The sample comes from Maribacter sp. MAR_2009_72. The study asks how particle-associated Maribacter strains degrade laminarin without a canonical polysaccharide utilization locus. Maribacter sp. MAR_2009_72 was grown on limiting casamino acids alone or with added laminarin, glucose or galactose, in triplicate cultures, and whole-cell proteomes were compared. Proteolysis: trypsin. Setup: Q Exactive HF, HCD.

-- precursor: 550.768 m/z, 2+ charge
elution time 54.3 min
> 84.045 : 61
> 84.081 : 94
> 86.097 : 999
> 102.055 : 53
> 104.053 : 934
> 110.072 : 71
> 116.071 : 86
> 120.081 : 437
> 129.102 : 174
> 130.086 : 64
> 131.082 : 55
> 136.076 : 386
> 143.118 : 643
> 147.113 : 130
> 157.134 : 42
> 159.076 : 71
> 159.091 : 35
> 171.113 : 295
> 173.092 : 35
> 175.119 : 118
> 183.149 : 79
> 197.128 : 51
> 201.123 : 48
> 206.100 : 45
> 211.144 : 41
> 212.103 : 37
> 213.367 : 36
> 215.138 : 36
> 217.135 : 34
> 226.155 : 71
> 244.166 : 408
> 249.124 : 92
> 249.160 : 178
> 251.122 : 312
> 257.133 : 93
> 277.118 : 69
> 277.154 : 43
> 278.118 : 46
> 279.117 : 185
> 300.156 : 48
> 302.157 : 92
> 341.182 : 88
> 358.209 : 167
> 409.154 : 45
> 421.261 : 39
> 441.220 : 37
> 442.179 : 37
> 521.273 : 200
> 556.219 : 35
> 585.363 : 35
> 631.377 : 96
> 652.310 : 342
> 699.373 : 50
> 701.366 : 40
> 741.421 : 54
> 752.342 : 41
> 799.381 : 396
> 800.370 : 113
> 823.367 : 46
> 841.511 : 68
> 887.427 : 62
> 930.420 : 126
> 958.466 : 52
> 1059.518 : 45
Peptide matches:
#1 GLMFMYNPK, 99%
Modified residues: none
Elemental formula: C51H77N11O12S2
Calculated mass: 1099.5195 Da
Share of listed intensity explained: 74%
Cleavages seen: 7 of 8
Observed mass: 1099.521 Da
Residues whose order the peaks leave open: G1-L2
Fragment matches:
147.113,y1
244.166,y2
358.209,y3
521.273,y4
652.310,y5
799.381,y6
930.420,y7
171.113,b2
302.157,b3
129.102,y1-H2O
130.086,y1-NH3
226.155,y2-H2O
341.182,y3-NH3
143.118,a2
212.103,internal NP
251.122,internal MF-CO
279.117,internal MF
409.154,internal MYN
442.179,internal FMY
556.219,internal FMYN
84.081,Imm-K-NH3
86.097,Imm-L/I
104.053,Imm-M
120.081,Imm-F
136.076,Imm-Y